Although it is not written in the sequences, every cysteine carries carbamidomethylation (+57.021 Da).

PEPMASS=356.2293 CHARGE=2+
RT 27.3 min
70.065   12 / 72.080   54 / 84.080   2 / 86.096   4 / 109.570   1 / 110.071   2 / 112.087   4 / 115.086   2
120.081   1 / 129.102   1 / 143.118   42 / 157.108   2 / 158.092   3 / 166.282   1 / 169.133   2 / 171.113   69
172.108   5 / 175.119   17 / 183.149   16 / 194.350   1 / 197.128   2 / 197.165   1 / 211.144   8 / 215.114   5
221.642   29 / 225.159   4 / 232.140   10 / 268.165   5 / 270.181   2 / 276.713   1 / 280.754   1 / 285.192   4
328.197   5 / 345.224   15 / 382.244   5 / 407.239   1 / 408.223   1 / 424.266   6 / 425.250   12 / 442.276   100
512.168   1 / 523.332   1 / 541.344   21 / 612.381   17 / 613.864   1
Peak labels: y1 +R at 175.119 | y2 +G at 232.140 | y3 +L at 345.224 | y4 +P at 442.276 | y4(2+) at 221.642 | y5 +V at 541.344 | y6 +A at 612.381 | b2 +VA at 171.113 | b3 +V at 270.181 | y1-H2O at 157.108 | y1-NH3 at 158.092 | y2-NH3 at 215.114 | y3-NH3 at 328.197 | y4-H2O at 424.266 | y4-NH3 at 425.250 | a2 at 143.118 | int VP-CO at 169.133 | int PL-CO at 183.149 | int VP at 197.128 | int PL at 211.144 | int AVP at 268.165 | imm. P at 70.065 | imm. V at 72.080 | imm. L/I at 86.096 | imm. R-NH3 at 112.087
Peptide call: VAVPLGR (firm)
Molecular formula: C32H58N10O8
Calculated mass: 710.4439 Da
Error: +0.2 ppm
Share of listed intensity explained: 92%
Cleavages seen: 6 of 6
Observed mass: 710.444 Da
Stretches of unproven order: none

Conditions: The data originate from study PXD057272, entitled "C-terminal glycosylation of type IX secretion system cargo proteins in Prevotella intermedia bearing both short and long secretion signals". The sample was obtained from Prevotella intermedia ATCC 25611 = DSM 20706. Conditions of this sample: strain: ATCC 25611; medium: brain-heart infusion and tryptic soy broth with hemin, vitamin K and cysteine; time: 24 h growth. Proteins were proteolysed with trypsin. Instrument = Orbitrap Fusion Lumos.